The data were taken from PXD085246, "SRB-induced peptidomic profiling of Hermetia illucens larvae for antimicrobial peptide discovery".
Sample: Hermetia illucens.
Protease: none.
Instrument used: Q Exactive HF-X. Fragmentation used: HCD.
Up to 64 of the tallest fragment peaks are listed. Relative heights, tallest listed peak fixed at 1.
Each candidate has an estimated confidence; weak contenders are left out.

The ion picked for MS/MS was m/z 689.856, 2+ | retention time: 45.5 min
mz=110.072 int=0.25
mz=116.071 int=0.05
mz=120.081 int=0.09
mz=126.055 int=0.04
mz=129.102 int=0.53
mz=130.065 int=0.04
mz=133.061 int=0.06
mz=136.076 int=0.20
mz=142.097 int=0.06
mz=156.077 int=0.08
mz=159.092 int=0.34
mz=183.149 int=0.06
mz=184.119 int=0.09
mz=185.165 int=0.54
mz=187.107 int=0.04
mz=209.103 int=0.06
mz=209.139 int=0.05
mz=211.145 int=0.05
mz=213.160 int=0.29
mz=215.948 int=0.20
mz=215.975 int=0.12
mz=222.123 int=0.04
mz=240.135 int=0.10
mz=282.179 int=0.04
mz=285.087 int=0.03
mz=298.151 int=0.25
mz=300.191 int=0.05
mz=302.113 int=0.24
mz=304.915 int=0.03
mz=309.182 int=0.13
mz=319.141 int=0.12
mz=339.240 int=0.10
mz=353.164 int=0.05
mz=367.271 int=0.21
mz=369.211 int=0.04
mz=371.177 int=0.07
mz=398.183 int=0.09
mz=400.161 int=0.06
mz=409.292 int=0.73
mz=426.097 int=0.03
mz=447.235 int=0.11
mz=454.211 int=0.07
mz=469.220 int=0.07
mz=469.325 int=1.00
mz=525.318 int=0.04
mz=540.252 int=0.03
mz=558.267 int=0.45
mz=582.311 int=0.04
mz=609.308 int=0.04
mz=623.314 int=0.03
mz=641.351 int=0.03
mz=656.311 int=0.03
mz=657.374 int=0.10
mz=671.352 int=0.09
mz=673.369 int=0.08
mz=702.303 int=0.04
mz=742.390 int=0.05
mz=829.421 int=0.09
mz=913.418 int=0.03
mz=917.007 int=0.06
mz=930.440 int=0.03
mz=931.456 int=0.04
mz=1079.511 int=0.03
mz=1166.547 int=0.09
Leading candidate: IVSSYSALPYHAA (confidence 99%)
Modifications: none
Elemental formula: C64H95N15O19
Share of listed intensity explained: 32%
Bond coverage: 7 of 12
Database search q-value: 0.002
Protein match: Uncharacterized protein (HERILL_LOCUS4050, A0A7R8UHV2)
Interpreted peaks: {"110.07": "immonium H", "136.08": "immonium Y", "185.17": "a2", "213.16": "b2", "282.18": "b3-H2O", "298.15": "y3", "300.19": "b3", "369.21": "b4-H2O", "398.18": "PYH internal", "469.22": "PYHA internal", "558.27": "y5", "671.35": "y6", "742.39": "y7", "829.42": "y8", "1079.51": "y10", "1166.55": "y11"}